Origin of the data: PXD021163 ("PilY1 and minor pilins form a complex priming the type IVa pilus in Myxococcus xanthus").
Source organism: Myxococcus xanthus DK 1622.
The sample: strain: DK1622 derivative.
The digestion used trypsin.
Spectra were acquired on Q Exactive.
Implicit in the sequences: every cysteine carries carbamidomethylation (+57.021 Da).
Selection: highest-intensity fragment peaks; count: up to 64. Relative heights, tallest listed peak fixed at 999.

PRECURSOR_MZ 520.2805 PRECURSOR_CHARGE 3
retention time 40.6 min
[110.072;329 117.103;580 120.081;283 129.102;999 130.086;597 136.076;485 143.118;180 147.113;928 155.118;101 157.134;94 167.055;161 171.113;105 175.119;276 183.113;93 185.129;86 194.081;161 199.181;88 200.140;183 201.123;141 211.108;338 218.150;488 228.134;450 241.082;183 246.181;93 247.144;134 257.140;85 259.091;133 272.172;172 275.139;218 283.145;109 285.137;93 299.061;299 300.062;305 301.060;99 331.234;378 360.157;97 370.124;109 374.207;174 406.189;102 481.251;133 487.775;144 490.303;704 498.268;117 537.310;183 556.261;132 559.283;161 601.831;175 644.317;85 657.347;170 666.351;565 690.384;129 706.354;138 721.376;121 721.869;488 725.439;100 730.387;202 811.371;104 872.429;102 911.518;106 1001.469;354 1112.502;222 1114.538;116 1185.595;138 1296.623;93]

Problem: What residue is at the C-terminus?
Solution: Lysine, symbol K.

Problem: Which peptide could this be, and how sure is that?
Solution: VQEEVQRPFDLAK (almost certain)

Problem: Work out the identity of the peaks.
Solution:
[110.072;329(?) 117.103;580(?) 120.081;283(F immonium) 129.102;999(y_1-H2O) 130.086;597(y_1-NH3) 136.076;485(?) 143.118;180(?) 147.113;928(y_1) 155.118;101(?) 157.134;94(?) 167.055;161(?) 171.113;105(?) 175.119;276(?) 183.113;93(?) 185.129;86(?) 194.081;161(?) 199.181;88(?) 200.140;183(a_2) 201.123;141(y_2-NH3) 211.108;338(b_2-NH3) 218.150;488(y_2) 228.134;450(b_2) 241.082;183(?) 246.181;93(?) 247.144;134(?) 257.140;85(?) 259.091;133(?) 272.172;172(?) 275.139;218(?) 283.145;109(?) 285.137;93(?) 299.061;299(?) 300.062;305(?) 301.060;99(?) 331.234;378(y_3) 360.157;97(int(PFD)) 370.124;109(?) 374.207;174(?) 406.189;102(?) 481.251;133(?) 487.775;144(y_8++) 490.303;704(?) 498.268;117(?) 537.310;183(y_9++) 556.261;132(?) 559.283;161(?) 601.831;175(y_10++) 644.317;85(?) 657.347;170(y_11-H2O++) 666.351;565(y_11++) 690.384;129(y_6) 706.354;138(?) 721.376;121(y_12-H2O++) 721.869;488(y_12-NH3++) 725.439;100(?) 730.387;202(y_12++) 811.371;104(?) 872.429;102(?) 911.518;106(?) 1001.469;354(?) 1112.502;222(?) 1114.538;116(?) 1185.595;138(?) 1296.623;93(?)]